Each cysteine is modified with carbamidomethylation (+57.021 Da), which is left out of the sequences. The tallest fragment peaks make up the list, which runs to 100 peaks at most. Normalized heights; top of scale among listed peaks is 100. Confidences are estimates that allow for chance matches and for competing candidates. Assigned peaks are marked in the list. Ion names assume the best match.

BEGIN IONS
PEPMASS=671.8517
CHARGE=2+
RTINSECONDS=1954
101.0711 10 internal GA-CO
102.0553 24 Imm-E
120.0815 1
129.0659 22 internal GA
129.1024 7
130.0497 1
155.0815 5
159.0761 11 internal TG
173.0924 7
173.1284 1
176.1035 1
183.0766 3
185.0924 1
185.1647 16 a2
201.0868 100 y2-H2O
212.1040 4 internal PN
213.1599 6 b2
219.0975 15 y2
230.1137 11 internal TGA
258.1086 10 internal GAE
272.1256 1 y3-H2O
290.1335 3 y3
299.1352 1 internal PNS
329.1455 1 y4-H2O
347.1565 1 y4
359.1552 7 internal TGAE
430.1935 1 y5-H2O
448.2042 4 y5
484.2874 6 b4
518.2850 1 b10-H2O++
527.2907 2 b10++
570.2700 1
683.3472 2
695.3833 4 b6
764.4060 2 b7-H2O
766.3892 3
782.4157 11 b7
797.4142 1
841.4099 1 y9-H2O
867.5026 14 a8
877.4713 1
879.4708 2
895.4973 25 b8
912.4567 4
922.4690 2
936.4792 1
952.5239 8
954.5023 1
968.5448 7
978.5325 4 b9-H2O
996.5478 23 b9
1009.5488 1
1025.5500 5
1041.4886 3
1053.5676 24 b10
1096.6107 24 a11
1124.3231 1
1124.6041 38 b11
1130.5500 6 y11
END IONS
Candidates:
* VLDRPNSLTGAEA - 0.99
Mods: none | Calculated monoisotopic mass: 1341.6888 Da | Share of listed intensity explained: 86% | Backbone bonds with an ion: 8 of 12 | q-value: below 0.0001 | From protein: Alpha-ketoacid dehydrogenase subunit beta (NMQ05_09280, A0ACD4B147) | Observed mass: 1341.689 Da | Stretches of unproven order: V1-L2, D3-R4, P5-N6, E12-A13

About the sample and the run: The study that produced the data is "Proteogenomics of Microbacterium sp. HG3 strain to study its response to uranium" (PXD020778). Organism of origin: Microbacterium sp. Conditions of this sample: strain: HG3. The proteins were cleaved with trypsin. Acquisition was done on Q Exactive HF.